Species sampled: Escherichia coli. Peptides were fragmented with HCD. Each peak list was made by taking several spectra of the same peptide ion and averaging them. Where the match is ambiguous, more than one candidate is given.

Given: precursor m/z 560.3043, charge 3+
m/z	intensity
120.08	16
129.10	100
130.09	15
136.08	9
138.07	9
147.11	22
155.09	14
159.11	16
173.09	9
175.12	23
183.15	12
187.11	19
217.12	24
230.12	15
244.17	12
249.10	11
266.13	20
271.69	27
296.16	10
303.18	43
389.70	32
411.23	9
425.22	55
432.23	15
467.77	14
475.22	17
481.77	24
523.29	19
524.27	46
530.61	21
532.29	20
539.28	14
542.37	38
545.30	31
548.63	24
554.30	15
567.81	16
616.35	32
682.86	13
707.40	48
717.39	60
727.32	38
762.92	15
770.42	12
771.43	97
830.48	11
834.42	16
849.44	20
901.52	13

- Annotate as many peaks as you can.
  175.12 -> y1 +R | 303.18 -> y2 +Q | 432.23 -> y3 +E | 616.35 -> y5 +AI | 717.39 -> y6 +T | 830.48 -> y7 +I | 901.52 -> y8 +A | 707.40 -> y12++ | 771.43 -> y13++ +Q | 266.13 -> b2 +HQ | 389.70 -> b6++ | 849.44 -> b7 +A | 425.22 -> b7++ | 481.77 -> b8++ +I | 532.29 -> b9++ +T | 567.81 -> b10++ +A | 762.92 -> y13-NH3++ | 249.10 -> b2-NH3 | 523.29 -> b9-H2O++ | 554.30 -> prec-H2O+++ | 173.09 -> internal TA

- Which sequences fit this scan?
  {"HQQRVEAITAIEQR": 0.99}

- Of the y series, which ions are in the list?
  y1, y2, y3, y5, y6, y7, y8, y12 and y13.

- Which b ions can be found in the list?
  b2, b6, b7, b8, b9 and b10.